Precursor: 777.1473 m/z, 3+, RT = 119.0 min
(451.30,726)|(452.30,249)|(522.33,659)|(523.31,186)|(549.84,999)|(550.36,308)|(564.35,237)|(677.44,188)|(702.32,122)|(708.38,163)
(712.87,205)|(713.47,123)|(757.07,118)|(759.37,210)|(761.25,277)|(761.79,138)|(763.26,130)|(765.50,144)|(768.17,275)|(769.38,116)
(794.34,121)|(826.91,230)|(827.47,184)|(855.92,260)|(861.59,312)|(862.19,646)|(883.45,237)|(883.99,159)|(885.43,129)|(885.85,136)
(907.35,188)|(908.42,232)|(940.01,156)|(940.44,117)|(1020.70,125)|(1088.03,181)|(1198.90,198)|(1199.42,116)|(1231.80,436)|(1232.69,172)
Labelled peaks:
451.30,y1 +K(+304.21)
564.35,y2 +L
1231.80,y9
549.84,b4^2
712.87,b8^2
826.91,b10^2 +LD
883.45,b11^2 +L
940.01,b12^2 +L
677.44,y3 or b7^2
452.30,y1 iso1
1232.69,y9 iso1
Interpretation: (+304.21)-K(+304.21)FVDPSAALDLLK(+304.21)
Assignment confidence: 99%
Mods: a TMTpro tag on the N-terminus, a TMTpro tag on K1 and a TMTpro tag on K13
Molecular formula: C90[13C]21H184N18[15N]6O28
Backbone bonds with an ion: 5 of 12
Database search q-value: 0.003
Protein: Ubiquitin carboxyl-terminal hydrolase 28 (USP28, Q96RU2)
Residues: 231-243

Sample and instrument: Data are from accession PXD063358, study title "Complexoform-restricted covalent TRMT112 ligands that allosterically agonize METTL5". The sample analysed here came from Homo sapiens. Sample conditions: strain: Ramos; material: cells; extract: streptavidin enrichment of probe-labelled proteins (protein-directed ABPP); method: TMT multiplex, MS3, Orbitrap; multiplexed conditions: DMSO or competitors FWG-1A, FWG-1B, FWG-2A, FWG-2B (50 µM, 3 h) followed by alkyne probes FWG-3A, FWG-3B, FWG-4A, FWG-4B (10 µM, 1 h); fraction: 10. Protein cleavage by trypsin. The experiment used CID for fragmentation. MS2 resolution: low (0.5 m/z tolerance).